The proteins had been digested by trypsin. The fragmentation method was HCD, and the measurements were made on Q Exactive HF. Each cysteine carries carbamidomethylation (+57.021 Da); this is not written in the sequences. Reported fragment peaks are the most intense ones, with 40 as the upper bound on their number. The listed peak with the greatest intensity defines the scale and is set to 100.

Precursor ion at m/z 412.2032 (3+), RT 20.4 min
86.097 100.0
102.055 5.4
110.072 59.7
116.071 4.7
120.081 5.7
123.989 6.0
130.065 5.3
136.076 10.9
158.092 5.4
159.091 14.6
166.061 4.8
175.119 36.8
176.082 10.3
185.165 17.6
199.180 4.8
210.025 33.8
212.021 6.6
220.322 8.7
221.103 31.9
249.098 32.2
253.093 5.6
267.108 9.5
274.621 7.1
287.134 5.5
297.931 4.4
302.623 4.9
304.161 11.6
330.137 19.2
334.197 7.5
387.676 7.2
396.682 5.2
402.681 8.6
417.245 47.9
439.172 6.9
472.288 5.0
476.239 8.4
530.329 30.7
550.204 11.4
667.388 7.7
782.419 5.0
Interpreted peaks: 175.119 -> y1, 304.161 -> y2, 417.245 -> y3, 530.329 -> y4, 667.388 -> y5, 334.197 -> y5++, 782.419 -> y6, 267.108 -> b2, 158.092 -> y1-NH3, 287.134 -> y2-NH3, 476.239 -> y7-NH3++, 249.098 -> b2-H2O, 550.204 -> b4-H2O, 102.055 -> a1, 253.093 -> internal DH, 439.172 -> internal HWD, 86.097 -> imm L/I, 110.072 -> imm H, 159.091 -> imm W
Possible peptides: {"EHWDHLLER": "99%"}
Molecular formula: C55H79N17O16
Calculated monoisotopic mass: 1233.5891 Da
Error: -1.1 ppm
Explained intensity: 66%
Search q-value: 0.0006
Measured neutral mass: 1233.588 Da
Order not fixed by the main ion series: E1-H2